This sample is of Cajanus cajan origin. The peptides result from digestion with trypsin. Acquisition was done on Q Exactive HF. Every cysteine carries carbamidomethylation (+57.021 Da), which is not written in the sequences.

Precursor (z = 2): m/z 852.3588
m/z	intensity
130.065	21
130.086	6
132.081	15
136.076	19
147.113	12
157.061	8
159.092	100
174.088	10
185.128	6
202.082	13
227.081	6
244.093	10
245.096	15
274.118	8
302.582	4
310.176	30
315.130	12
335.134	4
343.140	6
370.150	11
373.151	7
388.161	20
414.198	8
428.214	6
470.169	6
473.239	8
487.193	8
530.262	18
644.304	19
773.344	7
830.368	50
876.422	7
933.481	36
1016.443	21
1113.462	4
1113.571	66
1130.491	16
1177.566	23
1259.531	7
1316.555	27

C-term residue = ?
Lysine [K].

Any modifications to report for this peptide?
No modification to report.

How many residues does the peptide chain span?
Number of residues: 14.

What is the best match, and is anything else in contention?
NSWGENWGENGYYK (high, 99%)

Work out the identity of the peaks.
130.086 y1-NH3, 136.076 immonium Y, 147.113 y1, 159.092 immonium W, 174.088 a2, 202.082 b2, 244.093 int EN, 274.118 int SW, 310.176 y2, 335.134 int NGY, 370.150 b3-H2O, 373.151 int WGE, 388.161 b3, 473.239 y3, 487.193 int WGEN, 530.262 y4, 644.304 y5, 773.344 y6, 830.368 y7, 1016.443 y8, 1113.462 y9-NH3, 1130.491 y9, 1259.531 y10, 1316.555 y11

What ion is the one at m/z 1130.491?
The peak at m/z 1130.491 is the ion y9, which here means the last 9 residues (NWGENGYYK), charge 1+.

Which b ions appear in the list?
b2 and b3.

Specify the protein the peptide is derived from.
Cysteine proteinase 15A (KK1_031837, A0A151RVH1), residues 414 to 427.